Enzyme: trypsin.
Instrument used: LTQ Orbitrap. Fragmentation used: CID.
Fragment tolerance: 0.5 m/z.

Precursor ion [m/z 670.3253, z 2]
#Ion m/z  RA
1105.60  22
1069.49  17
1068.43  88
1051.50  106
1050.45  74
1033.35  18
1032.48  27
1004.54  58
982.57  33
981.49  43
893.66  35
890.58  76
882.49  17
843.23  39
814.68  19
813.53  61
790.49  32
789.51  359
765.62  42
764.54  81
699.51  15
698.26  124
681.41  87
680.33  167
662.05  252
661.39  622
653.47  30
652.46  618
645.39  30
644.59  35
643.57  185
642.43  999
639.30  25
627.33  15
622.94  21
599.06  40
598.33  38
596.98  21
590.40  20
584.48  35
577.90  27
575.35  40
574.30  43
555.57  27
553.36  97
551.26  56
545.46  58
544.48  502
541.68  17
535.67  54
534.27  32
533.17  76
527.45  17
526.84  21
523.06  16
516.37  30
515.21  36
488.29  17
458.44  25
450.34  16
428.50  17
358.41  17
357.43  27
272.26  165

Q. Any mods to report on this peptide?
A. The answer is no.

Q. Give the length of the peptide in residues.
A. Residues: 11.

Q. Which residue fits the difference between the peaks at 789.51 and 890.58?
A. The step is 101.07; threonine (T) has residue mass 101.05 and matches it.

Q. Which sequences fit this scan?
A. FSTNTFPSWPR (confidence 99%)

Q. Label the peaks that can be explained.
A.
272.26,y2
458.44,y3
533.17,b5-H2O
544.48,y9-H2O^2
551.26,b5
553.36,y9^2
596.98,y10^2
642.43,y5
643.57,y5 iso1
661.39,precursor-H2O^2
680.33,b6-H2O
698.26,b6
789.51,y6
790.49,y6 iso1
882.49,b8
890.58,y7
1004.54,y8
1050.45,b9-H2O
1051.50,b9-NH3
1068.43,b9
1069.49,b9 iso1
1105.60,y9

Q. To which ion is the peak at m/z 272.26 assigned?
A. The ion at m/z 272.26 is y2, corresponding to the last 2 residues (PR), charge 1+.